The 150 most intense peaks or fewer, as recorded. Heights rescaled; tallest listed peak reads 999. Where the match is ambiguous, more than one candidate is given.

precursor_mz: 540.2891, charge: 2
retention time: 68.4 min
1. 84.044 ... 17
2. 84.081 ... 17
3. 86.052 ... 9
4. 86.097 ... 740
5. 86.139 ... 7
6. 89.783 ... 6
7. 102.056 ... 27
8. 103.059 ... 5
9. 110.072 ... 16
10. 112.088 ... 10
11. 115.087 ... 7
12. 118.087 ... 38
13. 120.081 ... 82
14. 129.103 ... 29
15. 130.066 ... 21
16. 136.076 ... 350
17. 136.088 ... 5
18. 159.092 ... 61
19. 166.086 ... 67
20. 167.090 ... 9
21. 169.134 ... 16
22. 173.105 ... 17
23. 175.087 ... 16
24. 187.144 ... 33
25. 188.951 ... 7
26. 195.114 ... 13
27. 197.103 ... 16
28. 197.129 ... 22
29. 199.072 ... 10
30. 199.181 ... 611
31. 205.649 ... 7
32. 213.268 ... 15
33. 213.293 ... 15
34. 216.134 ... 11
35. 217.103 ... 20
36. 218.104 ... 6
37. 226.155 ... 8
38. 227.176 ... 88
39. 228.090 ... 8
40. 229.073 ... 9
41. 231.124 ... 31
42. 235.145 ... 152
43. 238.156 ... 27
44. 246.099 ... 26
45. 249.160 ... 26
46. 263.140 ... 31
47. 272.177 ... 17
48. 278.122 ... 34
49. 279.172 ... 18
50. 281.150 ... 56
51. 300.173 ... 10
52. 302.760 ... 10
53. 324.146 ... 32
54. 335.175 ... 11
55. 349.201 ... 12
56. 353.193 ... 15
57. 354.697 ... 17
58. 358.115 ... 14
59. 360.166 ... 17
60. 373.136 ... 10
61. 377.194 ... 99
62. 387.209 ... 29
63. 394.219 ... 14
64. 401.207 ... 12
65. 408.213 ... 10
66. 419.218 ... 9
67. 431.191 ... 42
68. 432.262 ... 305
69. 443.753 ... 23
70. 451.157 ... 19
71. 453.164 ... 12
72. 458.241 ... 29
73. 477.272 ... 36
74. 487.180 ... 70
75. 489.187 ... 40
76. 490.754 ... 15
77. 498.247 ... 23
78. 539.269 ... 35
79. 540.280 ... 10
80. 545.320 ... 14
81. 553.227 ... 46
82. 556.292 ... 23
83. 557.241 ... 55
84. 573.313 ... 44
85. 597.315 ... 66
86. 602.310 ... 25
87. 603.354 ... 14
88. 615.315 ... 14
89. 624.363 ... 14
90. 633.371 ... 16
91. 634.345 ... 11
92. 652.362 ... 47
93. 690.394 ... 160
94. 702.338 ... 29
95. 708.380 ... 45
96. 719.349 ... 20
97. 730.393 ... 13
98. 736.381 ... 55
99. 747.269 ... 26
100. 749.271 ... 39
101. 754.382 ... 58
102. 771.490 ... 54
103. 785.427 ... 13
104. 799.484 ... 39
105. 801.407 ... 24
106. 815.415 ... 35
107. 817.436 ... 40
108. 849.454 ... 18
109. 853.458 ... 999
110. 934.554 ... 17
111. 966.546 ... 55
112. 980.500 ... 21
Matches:
1. VYSKHWLF (99%)
PTMs: none
Chemical formula: C55H74N12O11
Calculated monoisotopic mass: 1078.5600 Da
Intensity explained: 30%
Bond coverage: 5 of 7
Source protein: Protein SAAL1 (SAAL1, Q96ER3)
Position in protein: 30-37
Protein's organism: Homo sapiens
Measured neutral mass: 1078.564 Da
Peak identities: 84.081 imm. K-NH3, 86.097 imm. L/I, 110.072 imm. H, 120.081 imm. F, 136.076 imm. Y, 159.092 imm. W, 166.086 y1, 167.090 y1+i, 231.124 b4-NH3²⁺, 235.145 a2, 263.140 b2, 279.172 y2, 353.193 int(SKH), 401.207 b6²⁺, 490.754 y7²⁺, 597.315 b5-H2O, 602.310 y4, 801.407 b6, 817.436 y6, 980.500 y7

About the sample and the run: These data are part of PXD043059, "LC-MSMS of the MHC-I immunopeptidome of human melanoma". The analysed material came from Homo sapiens. Conditions of this sample: extract: MHC class I immunoprecipitated peptides. Digestion: none; peptides measured without protease treatment. The mass spectrometer was orbitrap.